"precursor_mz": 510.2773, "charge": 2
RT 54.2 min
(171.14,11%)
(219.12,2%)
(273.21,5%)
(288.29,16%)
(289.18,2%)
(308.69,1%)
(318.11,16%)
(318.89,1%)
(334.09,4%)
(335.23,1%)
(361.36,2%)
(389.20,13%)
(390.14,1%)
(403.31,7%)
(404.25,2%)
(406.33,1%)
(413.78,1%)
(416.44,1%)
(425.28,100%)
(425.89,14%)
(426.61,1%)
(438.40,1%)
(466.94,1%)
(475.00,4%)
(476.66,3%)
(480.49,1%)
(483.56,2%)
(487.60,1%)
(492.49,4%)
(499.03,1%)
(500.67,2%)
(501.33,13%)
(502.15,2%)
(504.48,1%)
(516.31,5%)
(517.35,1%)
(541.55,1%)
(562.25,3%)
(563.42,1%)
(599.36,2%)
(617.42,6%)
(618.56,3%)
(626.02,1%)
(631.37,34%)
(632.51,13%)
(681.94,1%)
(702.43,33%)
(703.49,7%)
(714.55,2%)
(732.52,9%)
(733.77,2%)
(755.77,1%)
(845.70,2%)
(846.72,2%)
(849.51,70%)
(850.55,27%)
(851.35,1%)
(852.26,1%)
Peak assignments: {"288.29": "y(2) +LR", "403.31": "y(3) +D", "516.31": "y(4) +L", "631.37": "y(5) +D", "702.43": "y(6) +A", "849.51": "y(7) +F", "425.28": "y(7) 2+", "475.00": "y(8) 2+ +V", "171.14": "b(2) +AV", "318.11": "b(3) +F", "389.20": "b(4) +A", "617.42": "b(6) +DL", "732.52": "b(7) +D", "361.36": "a(4)", "501.33": "parent-H2O 2+", "390.14": "b(4) isotope", "404.25": "y(3) isotope", "517.35": "y(4) isotope", "632.51": "y(5) isotope", "703.49": "y(6) isotope", "850.55": "y(7) isotope"}
Proposed sequence: AVFADLDLR (99%)
Modified residues: none | Cleavages seen: 7 of 8 | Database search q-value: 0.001 | Species: Homo sapiens | Neutral mass: 1018.540 Da

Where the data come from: The sample was obtained from Homo sapiens. The digestion used trypsin. How were the spectra acquired? On LTQ Orbitrap Velos, using CID. Expect fragment mass errors of up to 0.5 m/z.